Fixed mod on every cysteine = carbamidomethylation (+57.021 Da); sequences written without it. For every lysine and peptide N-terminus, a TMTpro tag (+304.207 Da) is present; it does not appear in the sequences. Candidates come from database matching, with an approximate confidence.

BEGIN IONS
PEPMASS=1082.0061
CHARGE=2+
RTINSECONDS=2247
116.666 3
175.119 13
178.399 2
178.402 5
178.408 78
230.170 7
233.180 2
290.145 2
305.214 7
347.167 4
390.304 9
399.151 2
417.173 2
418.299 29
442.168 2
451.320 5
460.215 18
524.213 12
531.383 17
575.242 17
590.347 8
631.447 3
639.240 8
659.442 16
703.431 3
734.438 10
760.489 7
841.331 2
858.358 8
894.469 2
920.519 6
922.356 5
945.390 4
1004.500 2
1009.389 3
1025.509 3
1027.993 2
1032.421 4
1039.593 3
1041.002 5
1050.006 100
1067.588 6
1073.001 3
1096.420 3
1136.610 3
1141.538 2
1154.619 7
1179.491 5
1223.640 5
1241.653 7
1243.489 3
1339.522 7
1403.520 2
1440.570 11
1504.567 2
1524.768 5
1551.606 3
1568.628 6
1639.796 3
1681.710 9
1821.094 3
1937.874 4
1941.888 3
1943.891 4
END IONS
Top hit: LLQTCFSSPADDSM[Oxidation]DR, 0.99
Elemental formula: C83[13C]7H144N22[15N]2O33S2 | Theoretical neutral mass: 2161.9945 Da | Bonds covered: 12 of 15 | Protein: Hsp70-binding protein 1 (HSPBP1, Q9NZL4) | Measured neutral mass: 2161.998 Da | Residues the ladder does not order: P9-D11, S13-M14
Interpreted peaks: y1 175.119, y2 290.145, cleaved tag 305.214, a1 390.304, int(PADD) 399.151, b1 418.299, y4-CH4SO 460.215, y4 524.213, b2 531.383, y5-CH4SO 575.242, a3 631.447, y5 639.240, b3 659.442, b4 760.489, y8-CH4SO 858.358, b5 920.519, y8 922.356, y9-CH4SO 945.390, y9 1009.389, y10-CH4SO 1032.421, a6 1039.593, p-CH4SO++ 1050.006, b6 1067.588, p-H2O++ 1073.001, y10 1096.420, b7-H2O 1136.610, b7 1154.619, y11-CH4SO 1179.491, b8-H2O 1223.640, b8 1241.653, y11 1243.489, y12-CH4SO 1339.522, y12 1403.520, y13-CH4SO 1440.570, y13 1504.567, b11 1524.768, y14-CH4SO 1568.628, b12 1639.796, y15-CH4SO 1681.710

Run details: Origin (species): Homo sapiens. Cleaved with trypsin. Mass spectrometer Orbitrap Fusion Lumos, fragmentation HCD.